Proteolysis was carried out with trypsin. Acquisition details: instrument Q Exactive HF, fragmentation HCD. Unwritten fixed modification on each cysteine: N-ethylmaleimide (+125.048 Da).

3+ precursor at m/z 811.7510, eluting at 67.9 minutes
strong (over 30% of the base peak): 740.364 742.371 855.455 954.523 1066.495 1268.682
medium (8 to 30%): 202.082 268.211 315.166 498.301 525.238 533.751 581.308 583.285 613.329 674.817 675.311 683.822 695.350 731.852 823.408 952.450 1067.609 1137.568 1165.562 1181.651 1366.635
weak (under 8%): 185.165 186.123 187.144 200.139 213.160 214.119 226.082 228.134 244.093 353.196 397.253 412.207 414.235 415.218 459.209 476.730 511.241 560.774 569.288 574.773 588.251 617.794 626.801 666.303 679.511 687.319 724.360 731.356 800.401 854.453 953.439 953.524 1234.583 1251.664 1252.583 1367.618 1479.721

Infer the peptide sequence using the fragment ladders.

The uncharged mass of the precursor at m/z 811.7510 (3+) is 2432.231 Da.

We read the y series from the C-terminus, starting from water plus a proton (19.018):
y? 268.211: +249.193 = an open gap
y? 397.253: +129.042 = E
y? 498.301: +101.048 = T
y? 613.329: +115.028 = D
y? 742.371: +129.042 = E
y? 855.455: +113.084 = L/I
y? 954.523: +99.068 = V
y? 1067.609: +113.086 = L/I
y? 1181.651: +114.042 = N
y? 1268.682: +87.031 = S
The whole peptide (MH+) lies 1164.56 above the last y ion, matching an open gap

b series (read from the N-terminus; start 1.007, a proton):
b? 353.196: +352.189 = an open gap
b? 581.308: +228.112 = a gap that fits D + L/I, or E + V, or M + P (order open)
b? 695.350: +114.042 = N
b? 823.408: +128.058 = Q
b? 952.450: +129.042 = E
b? 1066.495: +114.045 = N
b? 1165.562: +99.067 = V
b? 1366.635: +201.073 = a gap that fits N + S (order open)
b? 1479.721: +113.086 = L/I

Result: [352.189][228.112]NQENVSNLVLEDTE[249.193], incomplete where a mass is shown. Any L could be I.

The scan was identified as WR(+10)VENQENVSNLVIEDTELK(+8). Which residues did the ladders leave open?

352.189 Da is WR(+10), whose residues add up to 352.189.
228.112 Da is VE, whose residues add up to 228.111.
249.193 Da is LK(+8), whose residues add up to 249.193.
Its calculated mass is 2432.230 Da, and the precursor gives 2432.231.

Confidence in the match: confident, 99%
Labelled peaks: y7 (855.455); y8 (954.523); y6 (742.371); b12^2+ (740.364); y11 (1268.682); b8 (1066.495); b7 (952.450); b9^2+ (583.285); b8^2+ (533.751); y10 (1181.651); y9 (1067.609); b9 (1165.562); b6 (823.408); b11 (1366.635); y5 (613.329); y4 (498.301); b8-NH3^2+ (525.238); b12-NH3^2+ (731.852); SN internal (202.082); SNL internal (315.166); b5 (695.350); b11-NH3^2+ (675.311); y2 (268.211); b4 (581.308); a9 (1137.568); b11^2+ (683.822); b11-H2O^2+ (674.817); b10-H2O^2+ (617.794); b10^2+ (626.801); y11-NH3 (1251.664); b7^2+ (476.730); b2 (353.196); b12 (1479.721); b9-NH3^2+ (574.773); LV-CO internal (185.165); NV-CO internal (186.123); VSNL internal (414.235); b6^2+ (412.207); NL-CO internal (200.139); y6-H2O (724.360); NL internal (228.134); EN internal (244.093); EN-H2O internal (226.082); b10-H2O (1234.583); b12-H2O^2+ (731.356); IEDT internal (459.209); y3 (397.253); NV internal (214.119); LV internal (213.160)